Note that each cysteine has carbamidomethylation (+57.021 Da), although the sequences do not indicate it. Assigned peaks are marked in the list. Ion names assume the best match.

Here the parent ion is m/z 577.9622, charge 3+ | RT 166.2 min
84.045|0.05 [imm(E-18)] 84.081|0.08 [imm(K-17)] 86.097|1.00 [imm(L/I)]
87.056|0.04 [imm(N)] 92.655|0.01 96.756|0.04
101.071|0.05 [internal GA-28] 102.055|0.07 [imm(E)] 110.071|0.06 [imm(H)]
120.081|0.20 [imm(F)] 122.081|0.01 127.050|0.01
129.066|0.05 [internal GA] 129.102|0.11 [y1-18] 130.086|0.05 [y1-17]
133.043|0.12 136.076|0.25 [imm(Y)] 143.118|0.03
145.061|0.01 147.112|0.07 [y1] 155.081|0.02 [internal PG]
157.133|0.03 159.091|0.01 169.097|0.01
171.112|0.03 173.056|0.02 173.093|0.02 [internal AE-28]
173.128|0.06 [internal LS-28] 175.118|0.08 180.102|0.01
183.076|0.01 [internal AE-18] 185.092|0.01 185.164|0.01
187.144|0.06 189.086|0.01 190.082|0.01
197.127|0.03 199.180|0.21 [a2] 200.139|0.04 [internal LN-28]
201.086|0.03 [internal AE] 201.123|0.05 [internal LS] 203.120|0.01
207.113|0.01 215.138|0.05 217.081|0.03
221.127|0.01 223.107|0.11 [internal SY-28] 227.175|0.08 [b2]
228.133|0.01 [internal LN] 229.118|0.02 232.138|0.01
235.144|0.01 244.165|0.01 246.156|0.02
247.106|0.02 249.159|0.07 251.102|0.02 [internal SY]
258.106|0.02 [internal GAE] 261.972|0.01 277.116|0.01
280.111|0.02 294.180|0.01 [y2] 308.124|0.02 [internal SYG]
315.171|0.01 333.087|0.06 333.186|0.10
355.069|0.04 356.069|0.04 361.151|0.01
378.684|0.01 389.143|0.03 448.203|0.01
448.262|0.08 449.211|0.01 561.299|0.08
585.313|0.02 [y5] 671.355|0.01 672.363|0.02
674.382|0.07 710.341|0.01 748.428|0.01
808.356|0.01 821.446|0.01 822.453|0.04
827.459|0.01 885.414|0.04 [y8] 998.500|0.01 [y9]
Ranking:
#1 ILSYGAELNADHPGFK (prob. 0.90)
Modifications: none; Precursor error: +1.1 ppm; Explained intensity: 64%; Cleavages seen: 6 of 15; Protein match: phenylalanine 4-monooxygenase (TRIADDRAFT_32954, B3SC11)
Probably mixed in: GDCFILDTGR (2+, m/z 577.27): 173.056 -> b2; 175.118 -> y1; 232.138 -> y2; 333.087 -> b3; 333.186 -> y3; 561.299 -> y5; 674.382 -> y6; 821.446 -> y7

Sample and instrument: The sample originates from Trichoplax sp. H2. Sample details: material: whole animals. Proteins were subjected to digestion with trypsin. MS2 spectra: HCD, acquired on Q Exactive.